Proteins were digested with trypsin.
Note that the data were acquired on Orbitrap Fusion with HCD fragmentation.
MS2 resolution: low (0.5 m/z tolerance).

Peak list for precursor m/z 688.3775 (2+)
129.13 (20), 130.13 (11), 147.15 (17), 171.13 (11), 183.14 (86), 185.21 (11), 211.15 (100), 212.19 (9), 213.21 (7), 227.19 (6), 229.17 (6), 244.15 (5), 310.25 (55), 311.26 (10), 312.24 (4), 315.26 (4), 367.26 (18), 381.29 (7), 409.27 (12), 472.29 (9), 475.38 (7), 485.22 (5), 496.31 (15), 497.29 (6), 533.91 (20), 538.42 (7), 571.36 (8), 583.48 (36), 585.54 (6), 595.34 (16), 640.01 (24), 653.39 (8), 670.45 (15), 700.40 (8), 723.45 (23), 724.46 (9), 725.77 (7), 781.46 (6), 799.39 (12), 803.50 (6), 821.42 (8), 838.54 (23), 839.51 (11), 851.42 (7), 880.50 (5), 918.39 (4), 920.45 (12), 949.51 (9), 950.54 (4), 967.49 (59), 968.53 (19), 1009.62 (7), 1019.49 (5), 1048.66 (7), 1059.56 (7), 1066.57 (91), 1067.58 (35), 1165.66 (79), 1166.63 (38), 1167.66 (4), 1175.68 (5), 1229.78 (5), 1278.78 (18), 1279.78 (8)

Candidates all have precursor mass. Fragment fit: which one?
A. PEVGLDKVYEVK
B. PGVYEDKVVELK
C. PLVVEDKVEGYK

The answer is C.

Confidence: firm, 99%
Assigned peaks: 147.15 = y1; 367.26 = y3; 496.31 = y4; 595.34 = y5; 723.45 = y6; 838.54 = y7; 967.49 = y8; 1066.57 = y9; 1165.66 = y10; 583.48 = y10^2; 1278.78 = y11; 640.01 = y11^2; 211.15 = b2; 409.27 = b4; 538.42 = b5; 653.39 = b6; 781.46 = b7; 880.50 = b8; 1009.62 = b9; 1229.78 = b11; 129.13 = y1-H2O; 821.42 = y7-NH3; 949.51 = y8-H2O; 475.38 = y8-H2O^2; 183.14 = a2; 381.29 = a4; 310.25 = y2 or b3; 533.91 = y9^2 or b10^2; 497.29 = y4 isotope; 724.46 = y6 isotope; 839.51 = y7 isotope; 968.53 = y8 isotope; 1067.58 = y9 isotope; 1166.63 = y10 isotope; 1279.78 = y11 isotope